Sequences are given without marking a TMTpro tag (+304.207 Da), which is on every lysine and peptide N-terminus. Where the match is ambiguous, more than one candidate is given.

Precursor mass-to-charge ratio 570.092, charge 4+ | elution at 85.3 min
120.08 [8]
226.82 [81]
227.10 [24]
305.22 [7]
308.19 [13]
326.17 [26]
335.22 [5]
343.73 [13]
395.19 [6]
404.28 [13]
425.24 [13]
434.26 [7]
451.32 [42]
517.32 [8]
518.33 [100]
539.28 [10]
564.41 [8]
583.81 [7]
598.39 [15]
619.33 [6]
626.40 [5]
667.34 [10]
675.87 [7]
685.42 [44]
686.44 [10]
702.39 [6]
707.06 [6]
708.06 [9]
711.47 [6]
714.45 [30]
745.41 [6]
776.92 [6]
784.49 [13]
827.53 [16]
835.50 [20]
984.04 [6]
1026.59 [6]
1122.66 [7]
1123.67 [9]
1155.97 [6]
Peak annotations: y1 (451.32) | y2 (598.39) | y3 (685.42) | y4 (784.49) | y6 (1026.59) | b1 (404.28) | b2 (518.33) | b4 (714.45) | b5 (827.53) | int. PE (227.10) | int. PEV (326.17) | int. PEVV (425.24) | int. PEVVN (539.28) | int. PEVVNQ (667.34) | immonium F (120.08) | tag ion (305.22)
Leading candidate: VNPVIPEVVNQVSFK [near certain]
PTMs: only the fixed ones
Formula: C93[13C]14H175N21[15N]4O28
Theoretical neutral mass: 2276.3389 Da
Share of listed intensity explained: 59%
Backbone bonds with an ion: 9 of 14
Protein match: Aspartate ammonia-lyase (aspA, Q6MJC4)
Precursor neutral mass: 2276.339 Da
Order not fixed by the main ion series: P3-V4, P6-V9, N10-Q11

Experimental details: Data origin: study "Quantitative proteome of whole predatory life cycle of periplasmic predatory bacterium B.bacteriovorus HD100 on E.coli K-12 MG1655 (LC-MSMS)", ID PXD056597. The sample was obtained from Bdellovibrio bacteriovorus HD100. Sample details: strain: HD100 and K-12 MG1655; material: cell pellet; genotype: wild type; medium: Ca/HEPES buffer. Peptides were produced with trypsin as the protease. Which instrument? Orbitrap Fusion Lumos.